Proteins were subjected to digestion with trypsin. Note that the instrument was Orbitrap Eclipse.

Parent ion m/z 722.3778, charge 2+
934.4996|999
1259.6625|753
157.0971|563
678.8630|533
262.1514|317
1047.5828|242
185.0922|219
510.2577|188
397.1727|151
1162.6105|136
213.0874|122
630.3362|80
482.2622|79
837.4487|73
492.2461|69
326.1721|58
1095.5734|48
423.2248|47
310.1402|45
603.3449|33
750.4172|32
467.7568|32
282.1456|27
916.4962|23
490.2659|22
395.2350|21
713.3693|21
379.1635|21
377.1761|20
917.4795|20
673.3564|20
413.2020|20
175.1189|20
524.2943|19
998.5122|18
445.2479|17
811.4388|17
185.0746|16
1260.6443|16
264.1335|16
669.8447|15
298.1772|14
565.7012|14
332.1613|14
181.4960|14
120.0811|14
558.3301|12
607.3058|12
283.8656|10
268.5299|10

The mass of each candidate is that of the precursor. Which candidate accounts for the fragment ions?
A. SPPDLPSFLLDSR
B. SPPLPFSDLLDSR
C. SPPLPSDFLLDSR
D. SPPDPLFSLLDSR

Chosen: A (SPPDLPSFLLDSR).

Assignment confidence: firm
Peak assignments: immonium F = 120.0811, a2 = 157.0971, y1 = 175.1189, b2 = 185.0922, int(PD) = 213.0874, y2 = 262.1514, b3-18 = 264.1335, b3 = 282.1456, int(LPS) = 298.1772, int(PPD) = 310.1402, int(PDL) = 326.1721, int(PSF) = 332.1613, y3 = 377.1761, b4-18 = 379.1635, b4 = 397.1727, int(DLPS) = 413.2020, int(PPDL) = 423.2248, int(LPSF) = 445.2479, y8^2+ = 467.7568, a5 = 482.2622, y4 = 490.2659, b5-18 = 492.2461, b5 = 510.2577, y9^2+ = 524.2943, int(PSFLL) = 558.3301, y5 = 603.3449, b6 = 607.3058, y11^2+ = 630.3362, int(PSFLLD) = 673.3564, y12^2+ = 678.8630, p-18^2+ = 713.3693, y6 = 750.4172, y7 = 837.4487, y8-18 = 916.4962, y8-17 = 917.4795, y8 = 934.4996, y9 = 1047.5828, y10 = 1162.6105, y11 = 1259.6625